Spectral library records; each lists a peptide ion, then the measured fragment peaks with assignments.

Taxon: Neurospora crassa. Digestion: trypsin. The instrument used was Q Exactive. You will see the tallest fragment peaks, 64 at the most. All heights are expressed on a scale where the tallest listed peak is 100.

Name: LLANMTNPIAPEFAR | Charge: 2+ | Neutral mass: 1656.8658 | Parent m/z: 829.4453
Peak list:
101.072 : 11
104.053 : 8 <imm(M)>
110.072 : 13
116.071 : 12
120.081 : 37 <imm(F)>
129.103 : 21
130.087 : 8
136.076 : 41
147.114 : 9
158.093 : 7 <y1-NH3+>
175.119 : 41 <y1+>
176.108 : 14
184.074 : 14
186.087 : 15 <int(AN)>
196.145 : 9
197.129 : 16
199.181 : 35 <a2+>
211.145 : 26 <int(PI)>
214.156 : 11
215.139 : 7
216.099 : 8 <int(TN)>
217.083 : 22
221.129 : 10
225.125 : 9
227.176 : 27 <b2+>
229.155 : 41
231.115 : 8
239.139 : 18
242.151 : 9
244.094 : 10
246.091 : 8 <int(NM)>
249.124 : 8
257.149 : 14
258.147 : 7
270.110 : 7
288.118 : 24
298.213 : 9 <b3+>
299.172 : 10 <int(LAN)>
310.178 : 15
317.127 : 9 <int(ANM)>
325.188 : 8 <int(NPI)>
329.128 : 8
367.234 : 7
393.225 : 14 <y3+>
422.241 : 10
602.295 : 12 <y5-NH3+>
619.321 : 52 <y5+>
690.358 : 32 <y6+>
694.353 : 10
803.431 : 8
809.377 : 7
900.497 : 100 <y8+>
940.423 : 15
974.530 : 9
1014.541 : 26 <y9+>
1053.517 : 10
1097.616 : 8
1098.645 : 15
1115.589 : 32 <y10+>
1127.518 : 7
1166.600 : 7
1185.654 : 7
1246.625 : 9 <y11+>
1431.682 : 7
//
Confidence in the match: 0.90

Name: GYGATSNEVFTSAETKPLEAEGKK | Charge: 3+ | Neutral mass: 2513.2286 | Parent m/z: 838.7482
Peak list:
101.072 : 18 <int(GA-CO)>
110.072 : 27
120.081 : 19 <imm(F)>
129.066 : 10 <int(GA)>
129.103 : 48 <y1-H2O+>
136.076 : 76 <imm(Y)>
147.113 : 14 <y1+>
159.113 : 33
175.119 : 11
185.165 : 11
186.124 : 24 <int(GK)>
187.108 : 12
193.098 : 100 <a2+>
200.104 : 7
213.160 : 11
221.093 : 41 <b2+>
230.114 : 7 <int(GAT)>
244.094 : 15 <int(NE)>
247.110 : 9
258.145 : 12 <y5-NH3++>
278.114 : 80 <b3+>
321.156 : 13
331.125 : 14 <int(SNE)>
332.230 : 18 <y3+>
343.162 : 12 <int(NEV)>
384.152 : 12
432.180 : 7 <b5-H2O+>
456.254 : 13
466.201 : 12
483.222 : 17
497.706 : 12
498.210 : 40
523.768 : 7
524.275 : 10
524.770 : 7
532.310 : 11 <y5+>
540.254 : 12
540.750 : 12
541.247 : 13
554.753 : 20
555.251 : 28
564.319 : 20
590.266 : 13
654.291 : 11
683.306 : 12
694.375 : 11 <y13++>
723.451 : 12
725.377 : 13
744.896 : 15 <y14++>
818.427 : 16 <y15++>
818.940 : 23
829.422 : 12
867.965 : 7 <y16++>
871.488 : 70 <y8+>
1046.539 : 24
1047.539 : 42
1048.534 : 43
1100.621 : 17 <y10+>
1131.567 : 24
1132.556 : 15
1229.653 : 11 <y11+>
1387.712 : 16
1488.769 : 14 <y14+>
1489.736 : 7
//
Confidence in the match: 0.99